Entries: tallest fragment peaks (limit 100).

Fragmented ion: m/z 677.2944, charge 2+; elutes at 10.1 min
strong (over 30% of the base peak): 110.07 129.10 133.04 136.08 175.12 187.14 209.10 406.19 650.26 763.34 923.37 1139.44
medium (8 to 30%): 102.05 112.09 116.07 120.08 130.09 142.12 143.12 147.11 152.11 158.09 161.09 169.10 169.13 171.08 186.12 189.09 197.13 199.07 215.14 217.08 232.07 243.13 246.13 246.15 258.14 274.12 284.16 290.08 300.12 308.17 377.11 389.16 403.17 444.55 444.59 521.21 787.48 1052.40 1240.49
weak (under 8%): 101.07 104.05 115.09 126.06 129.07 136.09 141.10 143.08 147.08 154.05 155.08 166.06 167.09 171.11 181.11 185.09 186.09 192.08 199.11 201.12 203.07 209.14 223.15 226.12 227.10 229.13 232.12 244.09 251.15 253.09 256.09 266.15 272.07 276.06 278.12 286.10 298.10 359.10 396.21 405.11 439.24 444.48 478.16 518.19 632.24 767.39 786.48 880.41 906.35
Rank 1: ITSEC(cam)IEDC(cam)AR [99%]
Modifications: carbamidomethylation on C5 and carbamidomethylation on C9 | Chemical formula: C52H88N16O22S2 | Calculated monoisotopic mass: 1352.5701 Da | Mass error: +3.1 ppm | Explained intensity: 43% | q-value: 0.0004
Interpreted peaks: 175.12 (y1) | 246.15 (y2) | 406.19 (y3) | 521.21 (y4) | 650.26 (y5) | 763.34 (y6) | 923.37 (y7) | 1139.44 (y9) | 1240.49 (y10) | 215.14 (b2) | 158.09 (y1-NH3) | 229.13 (y2-NH3) | 389.16 (y3-NH3) | 632.24 (y5-H2O) | 906.35 (y7-NH3) | 197.13 (b2-H2O) | 284.16 (b3-H2O) | 187.14 (a2) | 359.10 (int(SEC(cam)-H2O)) | 377.11 (int(SEC(cam))) | 403.17 (int(EC(cam)I)) | 405.11 (int(EDC(cam))) | 478.16 (int(TSEC(cam))) | 518.19 (int(C(cam)IED)) | 102.05 (immonium E) | 112.09 (immonium R-NH3) | 133.04 (immonium C(cam))

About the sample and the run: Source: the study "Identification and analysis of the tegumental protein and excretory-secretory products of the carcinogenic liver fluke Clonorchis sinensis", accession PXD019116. Species listed for the study: Rattus norvegicus and Clonorchis sinensis. Proteolytic enzyme: trypsin. Analysis was carried out on LTQ Orbitrap Elite.